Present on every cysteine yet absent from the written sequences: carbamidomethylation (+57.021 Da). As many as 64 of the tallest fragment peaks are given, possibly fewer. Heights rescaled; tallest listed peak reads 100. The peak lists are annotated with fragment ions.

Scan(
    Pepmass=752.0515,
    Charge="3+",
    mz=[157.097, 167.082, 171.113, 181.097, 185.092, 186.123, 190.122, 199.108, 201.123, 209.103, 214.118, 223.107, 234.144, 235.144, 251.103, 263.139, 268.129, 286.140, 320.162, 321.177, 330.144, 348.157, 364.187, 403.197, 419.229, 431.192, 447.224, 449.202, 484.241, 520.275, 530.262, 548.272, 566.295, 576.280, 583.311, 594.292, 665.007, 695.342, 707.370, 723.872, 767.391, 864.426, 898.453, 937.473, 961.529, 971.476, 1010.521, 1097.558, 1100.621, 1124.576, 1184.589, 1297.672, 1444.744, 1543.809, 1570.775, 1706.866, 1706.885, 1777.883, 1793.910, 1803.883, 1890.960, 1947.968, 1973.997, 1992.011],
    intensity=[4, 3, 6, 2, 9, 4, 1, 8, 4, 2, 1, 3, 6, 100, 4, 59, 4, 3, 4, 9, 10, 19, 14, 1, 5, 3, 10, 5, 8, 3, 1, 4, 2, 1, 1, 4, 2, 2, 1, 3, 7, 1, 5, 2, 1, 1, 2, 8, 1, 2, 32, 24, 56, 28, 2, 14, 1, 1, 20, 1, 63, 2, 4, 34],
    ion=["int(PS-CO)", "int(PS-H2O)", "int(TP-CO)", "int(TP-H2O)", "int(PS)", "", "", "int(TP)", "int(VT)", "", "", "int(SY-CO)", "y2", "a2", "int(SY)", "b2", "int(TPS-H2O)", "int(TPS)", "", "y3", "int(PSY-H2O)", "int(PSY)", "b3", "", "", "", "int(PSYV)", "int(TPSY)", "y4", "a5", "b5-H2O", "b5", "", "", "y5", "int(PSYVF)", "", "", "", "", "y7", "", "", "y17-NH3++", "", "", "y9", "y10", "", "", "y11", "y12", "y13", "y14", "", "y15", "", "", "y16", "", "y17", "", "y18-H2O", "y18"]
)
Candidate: YVTPSYVFLSSSRPSVYSSK
Match probability: 0.99
Close rivals: none
Modifications: none
Precursor mass error: +0.4 ppm
Explained intensity: 92%
Bonds covered: 15 of 19
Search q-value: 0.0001
From protein: Putative chlorite dismutase (NVIE_029620, A0A060HQ41)
Residues: 109-128
Species: Nitrososphaera viennensis
Residues whose order the peaks leave open: Y1-V2, S12-R13, P14-S15, S19-K20

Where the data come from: The sample was prepared from Nitrososphaera viennensis EN76. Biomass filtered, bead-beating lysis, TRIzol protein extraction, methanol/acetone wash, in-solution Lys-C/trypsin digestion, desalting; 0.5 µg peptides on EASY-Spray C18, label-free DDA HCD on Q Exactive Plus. Sample details: strain: EN76; material: cells; treatment: copper limitation (TETA chelator); time: 13 days; extract: TRIzol protein extract. Digested with trypsin. The mass spectrometer was Q Exactive Plus. Where isotope peaks gave a fragment's charge, it was converted to its singly charged m/z.